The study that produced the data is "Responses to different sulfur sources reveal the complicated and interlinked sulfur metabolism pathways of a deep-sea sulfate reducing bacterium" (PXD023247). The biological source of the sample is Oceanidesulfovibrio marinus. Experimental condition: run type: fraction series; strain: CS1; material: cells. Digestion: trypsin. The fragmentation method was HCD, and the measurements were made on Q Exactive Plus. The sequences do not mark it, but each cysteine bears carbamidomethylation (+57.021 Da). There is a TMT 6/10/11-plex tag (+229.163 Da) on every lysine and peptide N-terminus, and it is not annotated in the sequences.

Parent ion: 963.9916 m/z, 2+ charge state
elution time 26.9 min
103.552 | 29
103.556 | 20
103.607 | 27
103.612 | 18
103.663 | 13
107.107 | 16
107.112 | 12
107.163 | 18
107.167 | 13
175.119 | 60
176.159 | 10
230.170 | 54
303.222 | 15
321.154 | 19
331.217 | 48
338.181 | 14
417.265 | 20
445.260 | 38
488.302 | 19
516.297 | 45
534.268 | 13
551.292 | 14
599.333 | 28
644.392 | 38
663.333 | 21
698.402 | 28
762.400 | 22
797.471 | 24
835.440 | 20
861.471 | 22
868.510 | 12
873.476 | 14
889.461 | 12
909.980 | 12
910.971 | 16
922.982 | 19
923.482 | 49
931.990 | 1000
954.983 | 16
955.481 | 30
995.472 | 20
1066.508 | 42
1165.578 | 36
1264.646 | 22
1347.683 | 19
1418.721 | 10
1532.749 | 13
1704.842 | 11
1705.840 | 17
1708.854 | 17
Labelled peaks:
175.119: y1 +R
338.181: y2 +Y
551.292: y4 +NV
835.440: y8
995.472: y9 +C
1066.508: y10 +A
1165.578: y11 +V
1264.646: y12 +V
331.217: b1 +T
445.260: b2 +N
516.297: b3 +A
663.333: b4 +M[+15.9949]
762.400: b5 +V
861.471: b6 +V
321.154: y2-NH3
534.268: y4-NH3
1347.683: y13-CH4SO
1418.721: y14-CH4SO
599.333: b4-CH4SO
698.402: b5-CH4SO
797.471: b6-CH4SO
868.510: b7-CH4SO
303.222: a1
417.265: a2
488.302: a3
931.990: prec-CH4SO^2
954.983: prec-H2O^2
955.481: prec-NH3^2
230.170: tag ion
Plausible peptides:
  TNAM[+15.9949]VVACGGAVNVYR (high, 99%)
Modifications: oxidation on M4
Chemical formula: C78[13C]4H136N23[15N]O25S2
Theoretical neutral mass: 1925.9654 Da
Backbone bonds with an ion: 11 of 15
From protein: Adenylyl-sulfate reductase subunit alpha (DQK91_00230, A0A6P1ZPA3)
Protein positions: 224-239
Observed mass: 1925.969 Da
Order not fixed by the main ion series: G9-V12, N13-V14